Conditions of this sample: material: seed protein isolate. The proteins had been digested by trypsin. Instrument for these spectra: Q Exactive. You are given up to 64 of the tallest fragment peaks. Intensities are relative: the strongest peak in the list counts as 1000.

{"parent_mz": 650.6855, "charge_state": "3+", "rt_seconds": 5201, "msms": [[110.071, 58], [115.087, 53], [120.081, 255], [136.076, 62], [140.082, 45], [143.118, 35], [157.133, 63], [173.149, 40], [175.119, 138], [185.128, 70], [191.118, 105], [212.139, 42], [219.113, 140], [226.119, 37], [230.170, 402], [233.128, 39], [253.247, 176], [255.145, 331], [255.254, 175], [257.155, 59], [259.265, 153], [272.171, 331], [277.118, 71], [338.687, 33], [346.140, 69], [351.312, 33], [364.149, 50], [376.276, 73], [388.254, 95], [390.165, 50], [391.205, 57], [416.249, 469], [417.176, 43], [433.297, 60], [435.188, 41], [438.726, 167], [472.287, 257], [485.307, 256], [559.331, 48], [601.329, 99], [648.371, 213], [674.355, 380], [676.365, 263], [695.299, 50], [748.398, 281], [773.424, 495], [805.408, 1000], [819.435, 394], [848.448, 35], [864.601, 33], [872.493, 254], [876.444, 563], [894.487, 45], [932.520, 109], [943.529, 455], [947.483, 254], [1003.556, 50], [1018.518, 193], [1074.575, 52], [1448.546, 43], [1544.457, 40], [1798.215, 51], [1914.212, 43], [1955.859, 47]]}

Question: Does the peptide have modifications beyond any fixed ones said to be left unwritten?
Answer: Yes, modified as follows: a TMT 6/10/11-plex tag on the N-terminus.

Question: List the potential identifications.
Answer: (tmt)-WPYEAAAIAFESIPR [99%]

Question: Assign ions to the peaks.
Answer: 120.081 [immonium F] | 136.076 [immonium Y] | 157.133 [AI-CO internal] | 175.119 [y1] | 185.128 [AI internal] | 191.118 [AF-CO internal] | 219.113 [AF internal] | 230.170 [tag ion] | 255.145 [y2-NH3] | 272.171 [y2] | 277.118 [FE internal] | 346.140 [YEA-H2O internal] | 364.149 [YEA internal] | 388.254 [a1] | 390.165 [PYE internal] | 416.249 [b1] | 435.188 [YEAA internal] | 472.287 [y4] | 485.307 [a2] | 601.329 [y5] | 648.371 [a3] | 676.365 [b3] | 748.398 [y6] | 805.408 [b4] | 819.435 [y7] | 848.448 [a5] | 876.444 [b5] | 932.520 [y8] | 947.483 [b6] | 1003.556 [y9] | 1018.518 [b7]

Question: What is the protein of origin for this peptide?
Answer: T-complex protein 1 subunit gamma (KIW84_013250, A0A9D5BJK4, Pisum sativum), residues 517 to 531.

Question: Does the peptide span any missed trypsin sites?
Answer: No, none.

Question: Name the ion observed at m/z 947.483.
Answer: The ion observed at m/z 947.483 is b6. It represents the first 6 residues (WPYEAA), charge 1+.